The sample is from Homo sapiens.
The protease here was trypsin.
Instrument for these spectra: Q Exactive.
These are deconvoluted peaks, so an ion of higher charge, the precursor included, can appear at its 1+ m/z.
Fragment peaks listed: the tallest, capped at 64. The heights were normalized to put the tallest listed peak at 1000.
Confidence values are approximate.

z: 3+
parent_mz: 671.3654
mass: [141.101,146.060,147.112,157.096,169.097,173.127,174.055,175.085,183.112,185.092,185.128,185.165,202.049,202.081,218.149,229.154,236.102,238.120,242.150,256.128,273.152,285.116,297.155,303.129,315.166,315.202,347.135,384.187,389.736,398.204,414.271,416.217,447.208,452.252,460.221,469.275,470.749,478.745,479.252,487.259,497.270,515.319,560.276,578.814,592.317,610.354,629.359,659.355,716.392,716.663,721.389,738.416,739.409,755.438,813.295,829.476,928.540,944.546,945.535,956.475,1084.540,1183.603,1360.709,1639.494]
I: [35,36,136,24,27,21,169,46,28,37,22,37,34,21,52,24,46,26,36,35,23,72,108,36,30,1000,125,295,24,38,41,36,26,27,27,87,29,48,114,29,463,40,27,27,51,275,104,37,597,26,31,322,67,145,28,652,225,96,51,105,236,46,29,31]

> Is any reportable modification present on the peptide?
Yes, modified as follows: dioxidation on W8.

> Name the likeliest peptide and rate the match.
* SPAQILQW[+31.9898]QVLSNTVPAK (90%)

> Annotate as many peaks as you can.
| m/z | ion |
|---|---|
| 141.101 | int(PA-CO) |
| 147.112 | y1 |
| 157.096 | a2 |
| 169.097 | int(PA) |
| 185.092 | b2 |
| 202.081 | int(SN) |
| 218.149 | y2 |
| 238.120 | b3-H2O |
| 242.150 | int(QI) |
| 256.128 | b3 |
| 297.155 | int(PAQ) |
| 303.129 | int(SNT) |
| 315.166 | int(LSN) |
| 315.202 | y3 |
| 347.135 | int(QW[+31.9898]) |
| 384.187 | b4 |
| 414.271 | y4 |
| 460.221 | int(LQW[+31.9898]) |
| 469.275 | a5 |
| 497.270 | b5 |
| 515.319 | y5 |
| 610.354 | b6 |
| 629.359 | y6 |
| 716.392 | y7 |
| 721.389 | b7-NH3 |
| 738.416 | b7 |
| 829.476 | y8 |
| 928.540 | y9 |
| 956.475 | b8 |
| 1084.540 | b9 |
| 1183.603 | b10 |

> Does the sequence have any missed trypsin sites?
No, none.

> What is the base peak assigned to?
Ion y3 is the peak at m/z 315.202: the last 3 residues (PAK), charge 1+.

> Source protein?
Kappa-casein (CSN3, P02668, Bos taurus), residues 90 to 107.